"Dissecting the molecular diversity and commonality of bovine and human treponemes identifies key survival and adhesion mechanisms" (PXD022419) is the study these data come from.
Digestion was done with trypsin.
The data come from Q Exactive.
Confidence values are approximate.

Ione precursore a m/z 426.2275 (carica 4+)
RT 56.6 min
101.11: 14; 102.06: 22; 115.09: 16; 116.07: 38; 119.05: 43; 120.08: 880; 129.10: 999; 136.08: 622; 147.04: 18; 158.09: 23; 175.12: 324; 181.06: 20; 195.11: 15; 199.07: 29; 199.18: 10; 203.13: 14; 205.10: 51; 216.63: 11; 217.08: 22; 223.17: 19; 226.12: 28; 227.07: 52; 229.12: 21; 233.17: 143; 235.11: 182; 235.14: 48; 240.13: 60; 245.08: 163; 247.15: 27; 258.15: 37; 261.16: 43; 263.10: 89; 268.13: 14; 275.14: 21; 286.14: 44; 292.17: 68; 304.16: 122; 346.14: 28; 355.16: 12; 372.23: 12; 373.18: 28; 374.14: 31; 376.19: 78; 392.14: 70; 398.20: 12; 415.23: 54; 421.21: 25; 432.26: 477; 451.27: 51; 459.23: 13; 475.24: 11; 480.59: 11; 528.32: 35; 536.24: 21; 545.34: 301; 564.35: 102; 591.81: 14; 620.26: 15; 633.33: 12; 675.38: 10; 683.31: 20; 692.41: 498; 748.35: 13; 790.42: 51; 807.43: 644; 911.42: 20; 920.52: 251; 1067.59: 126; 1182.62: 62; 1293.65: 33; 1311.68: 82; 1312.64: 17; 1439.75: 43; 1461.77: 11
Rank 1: VYKEDFLDFIKER [high, 99%]
Formula: C80H120N18O23
Precursor mass error: +2.1 ppm
Bond coverage: 10 of 12
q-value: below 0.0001
Residues whose order the peaks leave open: V1-Y2, K3-E4
Annotated peaks:
m/z 175.12: y1
m/z 304.16: y2
m/z 432.26: y3
m/z 216.63: y3 2+
m/z 545.34: y4
m/z 692.41: y5
m/z 807.43: y6
m/z 920.52: y7
m/z 1067.59: y8
m/z 1182.62: y9
m/z 591.81: y9 2+
m/z 1439.75: y11
m/z 480.59: y11 3+
m/z 158.09: y1-NH3
m/z 415.23: y3-NH3
m/z 528.32: y4-NH3
m/z 675.38: y5-NH3
m/z 790.42: y6-NH3
m/z 1293.65: y10-H2O
m/z 235.14: a2
m/z 217.08: internal-ED-CO
m/z 227.07: internal-ED-H2O
m/z 229.12: internal-LD
m/z 233.17: internal-FL-CO
m/z 235.11: internal-DF-CO
m/z 240.13: internal-KE-H2O
m/z 245.08: internal-ED
m/z 258.15: internal-KE
m/z 261.16: internal-FL
m/z 263.10: internal-DF
m/z 292.17: internal-YK
m/z 355.16: internal-KED-H2O
m/z 373.18: internal-KED
m/z 374.14: internal-EDF-H2O
m/z 376.19: internal-DFL
m/z 392.14: internal-EDF
m/z 421.21: internal-YKE
m/z 536.24: internal-YKED
m/z 101.11: imm K
m/z 102.06: imm E
m/z 120.08: imm F
m/z 136.08: imm Y